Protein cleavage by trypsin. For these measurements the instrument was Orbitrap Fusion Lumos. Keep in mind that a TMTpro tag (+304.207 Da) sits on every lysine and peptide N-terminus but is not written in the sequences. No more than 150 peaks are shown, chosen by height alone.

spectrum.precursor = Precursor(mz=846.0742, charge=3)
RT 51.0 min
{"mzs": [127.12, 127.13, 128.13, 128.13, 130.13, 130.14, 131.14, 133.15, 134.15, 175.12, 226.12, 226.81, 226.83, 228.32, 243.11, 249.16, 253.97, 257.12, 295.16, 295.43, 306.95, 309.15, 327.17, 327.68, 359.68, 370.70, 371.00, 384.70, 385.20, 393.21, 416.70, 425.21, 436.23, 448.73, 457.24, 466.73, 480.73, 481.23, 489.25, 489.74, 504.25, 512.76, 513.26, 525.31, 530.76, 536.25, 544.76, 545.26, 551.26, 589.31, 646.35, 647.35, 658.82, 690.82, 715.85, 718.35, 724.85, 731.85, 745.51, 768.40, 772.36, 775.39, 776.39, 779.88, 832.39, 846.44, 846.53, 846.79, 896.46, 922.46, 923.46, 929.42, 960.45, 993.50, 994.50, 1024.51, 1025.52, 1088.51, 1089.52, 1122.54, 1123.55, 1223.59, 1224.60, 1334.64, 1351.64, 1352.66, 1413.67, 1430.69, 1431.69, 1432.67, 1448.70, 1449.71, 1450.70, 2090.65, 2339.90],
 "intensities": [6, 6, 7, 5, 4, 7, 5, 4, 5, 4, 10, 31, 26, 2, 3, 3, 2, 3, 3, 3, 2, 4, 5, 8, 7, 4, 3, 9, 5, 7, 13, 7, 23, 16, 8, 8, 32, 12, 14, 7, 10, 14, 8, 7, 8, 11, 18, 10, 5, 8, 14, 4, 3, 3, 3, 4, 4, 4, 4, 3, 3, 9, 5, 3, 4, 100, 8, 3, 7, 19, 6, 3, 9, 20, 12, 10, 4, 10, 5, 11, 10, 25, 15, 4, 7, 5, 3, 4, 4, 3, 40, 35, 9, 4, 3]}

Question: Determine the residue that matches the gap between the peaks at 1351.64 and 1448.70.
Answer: Observed 97.06, residue mass 97.05, matched to proline (P).

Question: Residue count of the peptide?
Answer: Its length is 19 residues.

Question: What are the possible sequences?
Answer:
  M[Oxidation]HENQQPQTEAFELSAAER [0.99]

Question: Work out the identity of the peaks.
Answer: 175.12: y1; 646.35: y6; 775.39: y7; 922.46: y8; 993.50: y9; 1122.54: y10; 1223.59: y11; 1351.64: y12; 1448.70: y13; 724.85: y13 2+; 589.31: b2; 295.16: b2 2+; 718.35: b3; 359.68: b3 2+; 832.39: b4; 416.70: b4 2+; 960.45: b5; 480.73: b5 2+; 1088.51: b6; 544.76: b6 2+; 772.36: b10 2+; 1334.64: y12-NH3; 1430.69: y13-H2O; 715.85: y13-H2O 2+; 779.88: y14-H2O 2+; 525.31: b2-CH4SO; 768.40: b4-CH4SO; 896.46: b5-CH4SO; 1024.51: b6-CH4SO; 536.25: b6-NH3 2+; 226.12: QP internal; 243.11: NQ internal; 257.12: QQ internal; 309.15: PQT-H2O internal; 327.17: PQT internal; 127.12: reporter; 127.13: reporter; 128.13: reporter; 128.13: reporter; 130.13: reporter; 130.14: reporter; 131.14: reporter; 133.15: reporter; 134.15: reporter; 481.23: b5 2+ isotope; 545.26: b6 2+ isotope; 647.35: y6 isotope; 776.39: y7 isotope; 923.46: y8 isotope; 994.50: y9 isotope; 1025.52: b6-CH4SO isotope; 1089.52: b6 isotope; 1123.55: y10 isotope; 1224.60: y11 isotope; 1352.66: y12 isotope; 1431.69: y13-H2O isotope; 1449.71: y13 isotope; 1450.70: y13 2nd isotope